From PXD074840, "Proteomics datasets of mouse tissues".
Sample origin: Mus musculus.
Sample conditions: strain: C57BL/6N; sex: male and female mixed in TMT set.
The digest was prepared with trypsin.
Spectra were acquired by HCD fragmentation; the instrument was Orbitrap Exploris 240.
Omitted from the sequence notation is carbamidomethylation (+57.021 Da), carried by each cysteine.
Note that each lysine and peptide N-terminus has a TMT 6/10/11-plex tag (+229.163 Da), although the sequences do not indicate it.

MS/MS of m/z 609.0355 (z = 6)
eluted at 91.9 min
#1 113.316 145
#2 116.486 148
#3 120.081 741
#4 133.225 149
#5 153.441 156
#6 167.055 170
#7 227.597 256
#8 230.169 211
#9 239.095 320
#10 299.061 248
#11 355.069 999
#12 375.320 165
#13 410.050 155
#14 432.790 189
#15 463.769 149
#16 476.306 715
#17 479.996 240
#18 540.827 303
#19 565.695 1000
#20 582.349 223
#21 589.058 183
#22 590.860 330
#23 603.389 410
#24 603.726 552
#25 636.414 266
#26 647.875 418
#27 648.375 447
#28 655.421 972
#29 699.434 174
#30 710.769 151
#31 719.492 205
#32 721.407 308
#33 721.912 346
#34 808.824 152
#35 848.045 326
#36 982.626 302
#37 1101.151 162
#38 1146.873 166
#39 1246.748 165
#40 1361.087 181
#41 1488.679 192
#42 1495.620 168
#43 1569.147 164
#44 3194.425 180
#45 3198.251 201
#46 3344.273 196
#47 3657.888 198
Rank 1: SKLPKPVQELVGMIFDVESMKK (prob. 0.90)
Calculated mass: 3648.1736 Da
Precursor error: -1.2 ppm
Matched intensity: 56%
Cleavages seen: 10 of 21
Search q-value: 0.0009
Fragment annotation: 120.081 [imm F] | 230.169 [cleaved tag] | 432.790 [y3++] | 476.306 [y4++] | 479.996 [b7+++] | 540.827 [y5++] | 565.695 [b9+++] | 603.389 [b10+++] | 603.726 [b10+++ iso1] | 636.414 [b11+++] | 647.875 [y7++] | 648.375 [y7++ iso1] | 655.421 [b12+++] | 719.492 [b7++] | 721.407 [y8++] | 721.912 [y8++ iso1] | 848.045 [b9++] | 982.626 [b12++]